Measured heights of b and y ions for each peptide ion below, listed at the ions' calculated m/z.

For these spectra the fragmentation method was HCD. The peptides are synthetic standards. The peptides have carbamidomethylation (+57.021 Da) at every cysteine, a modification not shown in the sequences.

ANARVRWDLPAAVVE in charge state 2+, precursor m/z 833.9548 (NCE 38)
mz 148.060 abund 9 = y1; mz 186.087 abund 6 = b2; mz 247.129 abund 12 = y2; mz 257.124 abund 2 = b3; mz 413.226 abund 5 = b4;
mz 427.741 abund 2 = b7++; mz 485.254 abund 100 = b8++; mz 512.294 abund 2 = b5; mz 541.796 abund 9 = b9++; mz 585.324 abund 2 = y6;
mz 590.323 abund 7 = b10++; mz 625.841 abund 23 = b11++; mz 661.360 abund 48 = b12++; mz 668.395 abund 3 = b6; mz 698.408 abund 3 = y7;
mz 710.894 abund 20 = b13++; mz 741.415 abund 1 = y13++; mz 760.428 abund 7 = b14++; mz 854.474 abund 2 = b7; mz 969.501 abund 11 = b8;
mz 1082.585 abund 2 = b9; mz 1155.616 abund 1 = y10; mz 1250.675 abund 1 = b11; mz 1254.684 abund 2 = y11; mz 1321.712 abund 2 = b12

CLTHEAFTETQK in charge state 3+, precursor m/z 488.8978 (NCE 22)
mz 147.113 abund 14 = y1; mz 256.618 abund 5 = b4++; mz 274.122 abund 14 = b2; mz 275.171 abund 2 = y2; mz 303.658 abund 21 = y5++;
mz 321.139 abund 38 = b5++; mz 356.658 abund 57 = b6++; mz 376.219 abund 20 = y3; mz 377.193 abund 16 = y6++; mz 412.711 abund 2 = y7++;
mz 430.192 abund 14 = b7++; mz 480.716 abund 14 = b8++; mz 505.262 abund 34 = y4; mz 512.229 abund 10 = b4; mz 545.237 abund 3 = b9++;
mz 545.762 abund 9 = y9++; mz 595.761 abund 2 = b10++; mz 596.286 abund 100 = y10++; mz 606.309 abund 82 = y5; mz 641.271 abund 6 = b5;
mz 652.828 abund 17 = y11++; mz 712.308 abund 36 = b6; mz 753.378 abund 44 = y6; mz 824.415 abund 14 = y7; mz 859.377 abund 16 = b7;
mz 953.457 abund 6 = y8

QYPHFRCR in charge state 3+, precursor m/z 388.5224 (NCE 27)
mz 175.119 abund 3 = y1; mz 319.663 abund 11 = y4++; mz 335.150 abund 1 = y2; mz 388.193 abund 36 = y5++; mz 389.182 abund 2 = b3;
mz 436.719 abund 100 = y6++; mz 518.251 abund 5 = y7++; mz 638.319 abund 1 = y4

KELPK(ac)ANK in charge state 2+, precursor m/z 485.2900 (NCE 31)
mz 147.113 abund 54 = y1; mz 258.145 abund 12 = b2; mz 261.156 abund 6 = y2; mz 332.193 abund 6 = y3; mz 371.229 abund 33 = b3;
mz 599.351 abund 100 = y5; mz 709.424 abund 6 = b6; mz 712.435 abund 54 = y6; mz 841.478 abund 44 = y7

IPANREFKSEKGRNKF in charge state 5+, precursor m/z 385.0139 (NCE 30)
mz 166.086 abund 23 = y1; mz 294.181 abund 3 = y2; mz 311.177 abund 4 = y5++; mz 322.510 abund 1 = y8+++; mz 365.209 abund 1 = y9+++;
mz 375.224 abund 15 = y6++; mz 408.224 abund 3 = y3; mz 414.231 abund 6 = y10+++; mz 439.746 abund 6 = y7++; mz 453.246 abund 57 = b12+++;
mz 483.262 abund 23 = y8++; mz 522.285 abund 14 = b9++; mz 543.294 abund 2 = b14+++; mz 547.294 abund 34 = y13+++; mz 570.973 abund 100 = y14+++;
mz 603.324 abund 1 = y15+++; mz 620.844 abund 3 = y10++; mz 621.347 abund 26 = y5; mz 749.442 abund 10 = y6; mz 878.484 abund 3 = y7;
mz 965.516 abund 4 = y8

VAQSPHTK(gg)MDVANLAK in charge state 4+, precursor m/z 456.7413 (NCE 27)
mz 147.113 abund 36 = y1; mz 171.113 abund 41 = b2; mz 218.150 abund 32 = y2; mz 299.171 abund 19 = b3; mz 331.234 abund 18 = y3;
mz 386.203 abund 5 = b4; mz 431.229 abund 14 = y8++; mz 445.277 abund 45 = y4; mz 509.265 abund 5 = y13+++; mz 516.314 abund 97 = y5;
mz 552.297 abund 8 = y9++; mz 575.630 abund 10 = y15+++; mz 605.288 abund 9 = b10++; mz 615.382 abund 35 = y6; mz 671.351 abund 48 = y11++;
mz 719.877 abund 43 = y12++; mz 730.409 abund 33 = y7; mz 763.393 abund 100 = y13++; mz 861.450 abund 16 = y8

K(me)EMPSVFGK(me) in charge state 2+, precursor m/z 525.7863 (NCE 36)
mz 161.128 abund 24 = y1; mz 218.150 abund 45 = y2; mz 272.160 abund 26 = b2; mz 324.689 abund 4 = y6++; mz 365.218 abund 49 = y3;
mz 403.201 abund 15 = b3; mz 464.287 abund 10 = y4; mz 551.319 abund 12 = y5; mz 587.286 abund 12 = b5; mz 648.372 abund 100 = y6;
mz 686.354 abund 20 = b6; mz 779.412 abund 51 = y7; mz 833.423 abund 5 = b7; mz 890.444 abund 13 = b8; mz 908.455 abund 48 = y8

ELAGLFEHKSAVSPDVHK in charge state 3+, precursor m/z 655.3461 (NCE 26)
mz 147.113 abund 6 = y1; mz 243.134 abund 23 = b2; mz 284.172 abund 6 = y2; mz 314.171 abund 4 = b3; mz 341.680 abund 2 = y6++;
mz 371.193 abund 4 = b4; mz 383.240 abund 17 = y3; mz 484.277 abund 4 = b5; mz 534.296 abund 6 = y10++; mz 556.790 abund 2 = b10++;
mz 592.309 abund 4 = b11++; mz 595.320 abund 13 = y5; mz 602.825 abund 11 = y11++; mz 641.843 abund 6 = b12++; mz 667.347 abund 11 = y12++;
mz 682.352 abund 21 = y6; mz 685.359 abund 2 = b13++; mz 740.881 abund 40 = y13++; mz 781.420 abund 13 = y7; mz 791.399 abund 9 = b15++;
mz 797.423 abund 13 = y14++; mz 825.934 abund 45 = y15++; mz 840.933 abund 4 = b16++; mz 852.457 abund 15 = y8; mz 861.452 abund 100 = y16++;
mz 909.463 abund 6 = b17++; mz 917.994 abund 2 = y17++; mz 939.489 abund 9 = y9